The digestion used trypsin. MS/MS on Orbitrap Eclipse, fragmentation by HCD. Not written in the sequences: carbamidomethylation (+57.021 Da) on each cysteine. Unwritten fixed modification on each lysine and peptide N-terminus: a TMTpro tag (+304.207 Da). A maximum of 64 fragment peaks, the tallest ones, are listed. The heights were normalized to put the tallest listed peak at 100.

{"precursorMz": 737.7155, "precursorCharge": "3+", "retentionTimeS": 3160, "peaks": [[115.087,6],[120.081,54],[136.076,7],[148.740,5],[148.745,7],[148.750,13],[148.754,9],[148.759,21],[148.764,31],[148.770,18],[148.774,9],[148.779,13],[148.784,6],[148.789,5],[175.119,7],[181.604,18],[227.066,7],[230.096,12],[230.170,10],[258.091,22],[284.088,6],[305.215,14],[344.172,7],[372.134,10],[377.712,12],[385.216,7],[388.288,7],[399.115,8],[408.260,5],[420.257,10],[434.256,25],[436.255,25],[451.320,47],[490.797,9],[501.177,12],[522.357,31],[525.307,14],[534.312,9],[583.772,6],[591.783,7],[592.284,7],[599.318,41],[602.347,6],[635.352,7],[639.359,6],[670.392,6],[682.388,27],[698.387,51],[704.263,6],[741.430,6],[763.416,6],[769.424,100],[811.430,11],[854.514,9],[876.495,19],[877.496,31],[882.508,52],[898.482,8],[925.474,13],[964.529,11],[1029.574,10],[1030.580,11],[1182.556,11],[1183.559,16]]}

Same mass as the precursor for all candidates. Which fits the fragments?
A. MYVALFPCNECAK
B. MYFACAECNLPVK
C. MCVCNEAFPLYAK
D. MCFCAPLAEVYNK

The peptide is MYVALFPCNECAK (A). b and y ions with a match: 13 for A, 3 for B, 3 for C and 2 for D.

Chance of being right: 0.99
Matched peaks: 120.081 imm. F | 136.076 imm. Y | 230.096 PC-CO internal | 258.091 PC internal | 305.215 intact tag | 372.134 PCN internal | 408.260 a1 | 436.255 b1 | 451.320 y1 | 501.177 PCNE internal | 522.357 y2 | 591.783 y7++ | 592.284 y7++ isotope | 599.318 b2 | 670.392 a3 | 682.388 y3 | 698.387 b3 | 741.430 a4 | 769.424 b4 | 811.430 y4 | 854.514 a5 | 882.508 b5 | 925.474 y5 | 1029.574 b6 | 1030.580 b6 isotope | 1182.556 y7 | 1183.559 y7 isotope